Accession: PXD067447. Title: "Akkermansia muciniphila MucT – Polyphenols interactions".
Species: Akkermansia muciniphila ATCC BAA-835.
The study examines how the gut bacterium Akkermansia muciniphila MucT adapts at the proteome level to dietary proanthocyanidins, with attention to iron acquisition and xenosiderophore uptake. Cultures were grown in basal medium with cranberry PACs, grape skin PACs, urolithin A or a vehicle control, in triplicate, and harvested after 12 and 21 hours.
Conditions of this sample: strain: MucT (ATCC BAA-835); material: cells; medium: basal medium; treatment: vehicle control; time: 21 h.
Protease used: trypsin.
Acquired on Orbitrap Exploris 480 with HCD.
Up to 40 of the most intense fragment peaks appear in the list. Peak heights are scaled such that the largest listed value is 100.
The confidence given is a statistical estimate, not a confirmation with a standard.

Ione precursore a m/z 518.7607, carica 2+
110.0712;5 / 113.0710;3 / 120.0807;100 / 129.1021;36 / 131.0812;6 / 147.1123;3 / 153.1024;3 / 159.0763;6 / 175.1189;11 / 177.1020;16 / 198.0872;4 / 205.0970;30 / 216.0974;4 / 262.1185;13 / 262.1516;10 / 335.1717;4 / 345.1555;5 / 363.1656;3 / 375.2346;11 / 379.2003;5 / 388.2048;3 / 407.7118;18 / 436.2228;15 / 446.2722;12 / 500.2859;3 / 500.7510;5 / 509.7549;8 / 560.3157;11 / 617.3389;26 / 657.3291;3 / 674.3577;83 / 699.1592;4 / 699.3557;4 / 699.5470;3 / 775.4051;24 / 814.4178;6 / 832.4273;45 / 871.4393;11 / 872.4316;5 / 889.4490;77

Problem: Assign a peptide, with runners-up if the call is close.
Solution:
1) FGGTGGNALSR (prob. 99%)

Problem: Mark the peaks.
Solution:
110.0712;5 ? / 113.0710;3 ? / 120.0807;100 immonium F / 129.1021;36 ? / 131.0812;6 int GT-CO / 147.1123;3 ? / 153.1024;3 ? / 159.0763;6 int GT / 175.1189;11 y1 / 177.1020;16 a2 / 198.0872;4 int GGT-H2O / 205.0970;30 b2 / 216.0974;4 int GGT / 262.1185;13 b3 / 262.1516;10 y2 / 335.1717;4 a4 / 345.1555;5 b4-H2O / 363.1656;3 b4 / 375.2346;11 y3 / 379.2003;5 y8-H2O 2+ / 388.2048;3 y8 2+ / 407.7118;18 y9-H2O 2+ / 436.2228;15 y10-H2O 2+ / 446.2722;12 y4 / 500.2859;3 ? / 500.7510;5 ? / 509.7549;8 precursor-H2O 2+ / 560.3157;11 y5 / 617.3389;26 y6 / 657.3291;3 y7-NH3 / 674.3577;83 y7 / 699.1592;4 ? / 699.3557;4 ? / 699.5470;3 ? / 775.4051;24 y8 / 814.4178;6 y9-H2O / 832.4273;45 y9 / 871.4393;11 y10-H2O / 872.4316;5 ? / 889.4490;77 y10

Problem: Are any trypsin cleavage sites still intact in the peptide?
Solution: Missed sites: 0.

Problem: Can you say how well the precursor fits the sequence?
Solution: Computed m/z 518.7622, giving -2.8 ppm error.

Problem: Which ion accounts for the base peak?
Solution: Ion: immonium F. m/z: 120.0807. Corresponds to the immonium ion of phenylalanine.

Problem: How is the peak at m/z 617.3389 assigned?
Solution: The peak at m/z 617.3389 is the ion y6, which here means the last 6 residues (GNALSR), charge 1+.